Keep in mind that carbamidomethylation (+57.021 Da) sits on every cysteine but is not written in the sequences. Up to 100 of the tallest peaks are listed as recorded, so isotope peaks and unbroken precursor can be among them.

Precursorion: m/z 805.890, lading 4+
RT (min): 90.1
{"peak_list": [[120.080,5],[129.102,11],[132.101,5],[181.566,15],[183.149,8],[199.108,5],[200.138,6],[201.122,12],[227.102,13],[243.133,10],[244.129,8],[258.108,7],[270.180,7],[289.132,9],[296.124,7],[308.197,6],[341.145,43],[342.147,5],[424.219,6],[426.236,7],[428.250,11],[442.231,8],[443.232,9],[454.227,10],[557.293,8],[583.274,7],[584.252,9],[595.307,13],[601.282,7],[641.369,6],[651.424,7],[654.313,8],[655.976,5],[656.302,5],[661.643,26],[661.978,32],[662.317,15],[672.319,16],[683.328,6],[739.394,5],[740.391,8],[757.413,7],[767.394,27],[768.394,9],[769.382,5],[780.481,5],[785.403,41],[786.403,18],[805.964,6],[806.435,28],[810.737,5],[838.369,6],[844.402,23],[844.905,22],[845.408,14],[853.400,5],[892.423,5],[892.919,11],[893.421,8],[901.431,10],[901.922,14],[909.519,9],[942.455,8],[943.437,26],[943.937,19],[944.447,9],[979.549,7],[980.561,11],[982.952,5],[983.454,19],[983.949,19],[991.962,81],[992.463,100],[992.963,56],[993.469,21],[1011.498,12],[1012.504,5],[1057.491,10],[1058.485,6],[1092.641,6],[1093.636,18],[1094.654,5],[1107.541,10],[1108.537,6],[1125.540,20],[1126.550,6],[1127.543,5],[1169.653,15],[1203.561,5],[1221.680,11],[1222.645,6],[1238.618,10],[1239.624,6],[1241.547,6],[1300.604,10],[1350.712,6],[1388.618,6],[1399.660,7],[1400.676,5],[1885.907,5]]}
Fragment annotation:
296.124: y2 +NY
424.219: y3 +K
584.252: y4 +C
1241.547: y10
1388.618: y11 +F
838.369: y14²⁺ +TAD
943.437: y16²⁺ +PL
991.962: y17²⁺ +P
661.643: y17³⁺
601.282: b5
672.319: b6 +A
785.403: b7 +I
1011.498: b9 +PE
1125.540: b10 +N
1238.618: b11 +L
982.952: y17-H2O²⁺
983.454: y17-NH3²⁺
583.274: b5-H2O
654.313: b6-H2O
767.394: b7-H2O
1107.541: b10-H2O
201.122: a2
757.413: a7
199.108: int PE-CO
227.102: int PE
244.129: int KD
289.132: int CK
308.197: int LPP
341.145: int PEN
428.250: int KDAI
454.227: int IPEN
595.307: int PPLTAD
120.080: F immonium
342.147: int PEN+i
661.978: y17³⁺+i
662.317: y17³⁺+2i
768.394: b7-H2O+i
786.403: b7+i
943.937: y16²⁺+i
983.949: y17-NH3²⁺+i
992.463: y17²⁺+i
992.963: y17²⁺+2i
993.469: y17²⁺+3i
1012.504: b9+i
1108.537: b10-H2O+i
1126.550: b10+i
1127.543: b10+2i
1239.624: b11+i
Leading candidate: EVEKDAIPENLPPLTADFAEDKDVCKNY
How sure: firm
Not ruled out: none in contention
Mods: only the fixed ones
Molecular formula: C141H218N34O50S
Matched intensity: 64%
Protein match: Albumin (ALB, P02769)
Protein's organism: Bos taurus
Neutral mass: 3219.531 Da

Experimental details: The sample derives from Homo sapiens. The peptides come from proteins digested with chymotrypsin. Instrument = Orbitrap Eclipse; fragmentation = HCD.